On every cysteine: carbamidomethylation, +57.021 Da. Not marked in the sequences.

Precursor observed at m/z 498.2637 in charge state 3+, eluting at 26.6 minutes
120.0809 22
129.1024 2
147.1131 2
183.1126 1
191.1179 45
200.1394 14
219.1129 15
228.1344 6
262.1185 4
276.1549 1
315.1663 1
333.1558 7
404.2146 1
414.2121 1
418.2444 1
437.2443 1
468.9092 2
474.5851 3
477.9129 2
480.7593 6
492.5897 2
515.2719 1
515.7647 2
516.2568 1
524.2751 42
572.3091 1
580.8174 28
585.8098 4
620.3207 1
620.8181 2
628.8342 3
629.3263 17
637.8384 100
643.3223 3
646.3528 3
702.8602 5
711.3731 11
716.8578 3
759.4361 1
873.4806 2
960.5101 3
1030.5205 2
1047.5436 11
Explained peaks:
imm(F) 120.08
y1-H2O 129.10
y1 147.11
a2 191.12
int. NI-CO 200.14
b2 219.11
int. NI 228.13
int. FN 262.12
y2 276.15
y5-NH3 2+ 315.17
b3 333.16
y3 404.21
y7 2+ 437.24
y12 3+ 474.59
y8 2+ 480.76
prec-NH3 3+ 492.59
y9-H2O 2+ 515.27
y9-NH3 2+ 515.76
y9 2+ 524.28
y10-NH3 2+ 572.31
y10 2+ 580.82
y11-H2O 2+ 628.83
y5-NH3 629.33
y11 2+ 637.84
y5 646.35
y12-NH3 2+ 702.86
y12 2+ 711.37
y6 759.44
y7 873.48
y8 960.51
y9-NH3 1030.52
y9 1047.54
Call: AFNISSNLNKQEK
Confidence: 99%
Monoisotopic mass: 1491.7682 Da; Precursor mass error: +0.7 ppm; Matched intensity: 94%; Backbone bonds with an ion: 11 of 12; Precursor neutral mass: 1491.769 Da; Stretches of unproven order: N9-K10

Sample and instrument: Recorded for this sample: run type: standard. The experiment used HCD for fragmentation. The sample consists of synthetic peptides.